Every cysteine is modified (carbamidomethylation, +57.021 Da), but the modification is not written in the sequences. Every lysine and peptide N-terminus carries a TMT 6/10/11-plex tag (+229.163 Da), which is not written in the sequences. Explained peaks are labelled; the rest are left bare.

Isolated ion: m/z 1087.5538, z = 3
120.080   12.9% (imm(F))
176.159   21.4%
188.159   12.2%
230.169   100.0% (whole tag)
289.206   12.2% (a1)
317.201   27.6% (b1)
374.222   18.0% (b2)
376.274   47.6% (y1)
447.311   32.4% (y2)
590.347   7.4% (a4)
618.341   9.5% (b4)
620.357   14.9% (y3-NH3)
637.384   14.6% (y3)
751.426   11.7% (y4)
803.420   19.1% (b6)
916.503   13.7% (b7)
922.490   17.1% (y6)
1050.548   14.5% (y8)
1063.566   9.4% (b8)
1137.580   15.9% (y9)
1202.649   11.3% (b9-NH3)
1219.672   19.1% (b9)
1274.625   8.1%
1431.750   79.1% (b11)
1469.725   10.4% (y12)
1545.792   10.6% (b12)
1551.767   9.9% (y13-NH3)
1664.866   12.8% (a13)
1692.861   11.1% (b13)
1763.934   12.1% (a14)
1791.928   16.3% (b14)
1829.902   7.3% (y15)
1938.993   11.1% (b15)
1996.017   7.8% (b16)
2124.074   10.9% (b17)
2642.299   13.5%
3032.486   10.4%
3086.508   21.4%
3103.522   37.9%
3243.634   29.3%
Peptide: SGPFGQIFRPDNFVFGQSGAGNNW[+3.9949]AK - 0.90
Formula: C143[13C]8H220N38[15N]2O41
Calculated mass: 3259.6569 Da
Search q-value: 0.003
Residues the ladder does not order: P3-F4, G5-Q6, P10-D11, G19-A20, G21-N22

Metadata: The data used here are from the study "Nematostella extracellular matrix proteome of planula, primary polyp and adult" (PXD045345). Organism of origin: Nematostella vectensis. Sample conditions: material: decellularized mesoglea (extracellular matrix). Protease for the digest: trypsin. The instrument in this experiment was Q Exactive.